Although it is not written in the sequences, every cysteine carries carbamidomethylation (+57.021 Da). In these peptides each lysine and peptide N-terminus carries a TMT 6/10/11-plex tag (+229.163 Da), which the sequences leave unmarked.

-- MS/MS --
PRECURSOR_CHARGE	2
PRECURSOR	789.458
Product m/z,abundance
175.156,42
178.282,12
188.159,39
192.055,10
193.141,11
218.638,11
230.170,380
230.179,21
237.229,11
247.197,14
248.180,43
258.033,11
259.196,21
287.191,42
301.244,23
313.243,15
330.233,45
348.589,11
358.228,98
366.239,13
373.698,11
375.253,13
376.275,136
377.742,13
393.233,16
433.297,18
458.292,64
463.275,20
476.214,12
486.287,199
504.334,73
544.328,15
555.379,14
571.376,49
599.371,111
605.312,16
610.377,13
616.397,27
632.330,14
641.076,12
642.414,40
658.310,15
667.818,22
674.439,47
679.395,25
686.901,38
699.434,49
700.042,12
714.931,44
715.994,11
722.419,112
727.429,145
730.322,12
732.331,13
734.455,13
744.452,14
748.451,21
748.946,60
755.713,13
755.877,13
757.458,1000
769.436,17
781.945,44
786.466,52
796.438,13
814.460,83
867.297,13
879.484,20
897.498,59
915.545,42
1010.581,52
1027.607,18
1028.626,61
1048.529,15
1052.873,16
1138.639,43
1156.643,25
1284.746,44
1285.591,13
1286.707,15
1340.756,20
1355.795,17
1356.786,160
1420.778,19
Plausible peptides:
- GAQLQSM(ox)LQK	0.99
Mods: oxidation on M7 | Chemical formula: C62[13C]8H122N16[15N]2O20S | Matched intensity: 65% | Bonds covered: 8 of 9 | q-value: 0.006 | Protein match: Nesprin-2 (Syne2, Q6ZWQ0) | Species: Mus musculus | Order not shown by the fragments: M7-L8
Peaks accounted for:
230.170 cleaved tag
259.196 a_1
287.191 b_1
330.233 a_2
358.228 b_2
376.275 y_1
458.292 a_3
476.214 internal LQSM(ox)
486.287 b_3
504.334 y_2
571.376 a_4
599.371 b_4
699.434 a_5
727.429 b_5
757.458 prec-CH4SO^2
786.466 a_6
814.460 b_6
897.498 b_7-CH4SO
915.545 y_6-CH4SO
1010.581 b_8-CH4SO
1028.626 y_7-CH4SO
1138.639 b_9-CH4SO

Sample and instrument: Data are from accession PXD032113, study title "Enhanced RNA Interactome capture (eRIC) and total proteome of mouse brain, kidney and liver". The material is from Mus musculus. Recorded for this sample: strain: C57BL/6J; genotype: wild type. Enzyme: trypsin. Spectra were acquired on Orbitrap Fusion Lumos.